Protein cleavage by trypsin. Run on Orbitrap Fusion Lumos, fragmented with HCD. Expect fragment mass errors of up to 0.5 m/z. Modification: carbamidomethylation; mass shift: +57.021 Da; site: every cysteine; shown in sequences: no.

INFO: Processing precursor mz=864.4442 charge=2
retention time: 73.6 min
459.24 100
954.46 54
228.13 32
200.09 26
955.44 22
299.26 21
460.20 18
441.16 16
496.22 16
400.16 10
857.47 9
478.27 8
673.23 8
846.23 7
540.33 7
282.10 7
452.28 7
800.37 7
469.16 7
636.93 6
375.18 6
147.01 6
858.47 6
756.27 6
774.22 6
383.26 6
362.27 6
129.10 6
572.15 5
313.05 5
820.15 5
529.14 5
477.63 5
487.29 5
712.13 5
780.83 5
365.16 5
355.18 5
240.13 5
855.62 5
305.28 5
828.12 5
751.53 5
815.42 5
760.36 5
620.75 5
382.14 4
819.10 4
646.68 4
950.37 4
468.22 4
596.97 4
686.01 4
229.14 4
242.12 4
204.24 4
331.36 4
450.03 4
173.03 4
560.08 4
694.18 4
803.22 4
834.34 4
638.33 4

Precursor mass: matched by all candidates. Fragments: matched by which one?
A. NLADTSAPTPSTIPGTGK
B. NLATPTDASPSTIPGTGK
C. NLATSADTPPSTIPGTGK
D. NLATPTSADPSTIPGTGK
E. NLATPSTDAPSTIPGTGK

C, which is NLATSADTPPSTIPGTGK. Matched b and y ions per candidate: 11 for A, 12 for B, 16 for C, 13 for D and 13 for E.

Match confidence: 99%
Fragment assignments:
m/z 129.10: y1-H2O+
m/z 147.01: y1+
m/z 200.09: a2+
m/z 228.13: b2+
m/z 282.10: b3-NH3+
m/z 299.26: b3+
m/z 362.27: y4+
m/z 382.14: b4-H2O+
m/z 383.26: b4-NH3+
m/z 400.16: b4+
m/z 441.16: y5-H2O+
m/z 459.24: y5+
m/z 460.20: y5+ iso1
m/z 469.16: b5-H2O+
m/z 487.29: b5+
m/z 673.23: b7+
m/z 756.27: b8-H2O+
m/z 760.36: y8+
m/z 774.22: b8+
m/z 857.47: y9+
m/z 858.47: y9+ iso1
m/z 950.37: b10-H2O+
m/z 954.46: y10+
m/z 955.44: y10+ iso1